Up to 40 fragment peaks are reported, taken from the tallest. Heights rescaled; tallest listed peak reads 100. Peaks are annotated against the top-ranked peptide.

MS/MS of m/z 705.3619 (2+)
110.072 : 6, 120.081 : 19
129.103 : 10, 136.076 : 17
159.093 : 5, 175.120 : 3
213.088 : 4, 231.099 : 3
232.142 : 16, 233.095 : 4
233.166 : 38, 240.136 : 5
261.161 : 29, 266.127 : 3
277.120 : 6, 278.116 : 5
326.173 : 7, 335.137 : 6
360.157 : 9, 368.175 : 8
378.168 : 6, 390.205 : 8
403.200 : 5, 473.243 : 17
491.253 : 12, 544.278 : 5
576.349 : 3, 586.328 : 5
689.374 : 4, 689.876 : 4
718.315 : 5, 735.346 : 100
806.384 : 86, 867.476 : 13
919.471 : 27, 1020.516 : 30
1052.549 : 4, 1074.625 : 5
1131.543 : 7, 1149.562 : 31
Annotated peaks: y(1) +R = 175.120, y(2) +G = 232.142, y(6) = 735.346, y(6)++ = 368.175, y(7) +A = 806.384, y(8) +I = 919.471, y(9) +T = 1020.516, y(10) +E = 1149.562, b(2) +LF = 261.161, b(3) +E = 390.205, b(4) +T = 491.253, y(6)-NH3 = 718.315, y(10)-H2O = 1131.543, b(4)-H2O = 473.243, b(5)-H2O = 586.328, a(2) = 233.166, ET-H2O internal = 213.088, ET internal = 231.099, FE internal = 277.120, FET-H2O internal = 360.157, FET internal = 378.168, immonium F = 120.081, immonium Y = 136.076
Call: LFETIAPQYDGR
Confidence: 0.99
Next best: none close
Modifications: none | Share of listed intensity explained: 84% | Backbone bonds with an ion: 7 of 11 | Protein: Large ribosomal subunit protein bL17 (rplQ, A0A8S0W6V1) | Position in protein: 75-86 | Organism: Acididesulfobacillus acetoxydans | Neutral mass: 1408.709 Da

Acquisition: The sample comes from Acididesulfobacillus acetoxydans. The digestion used trypsin. Spectra were recorded on Orbitrap Exploris 480 using HCD fragmentation.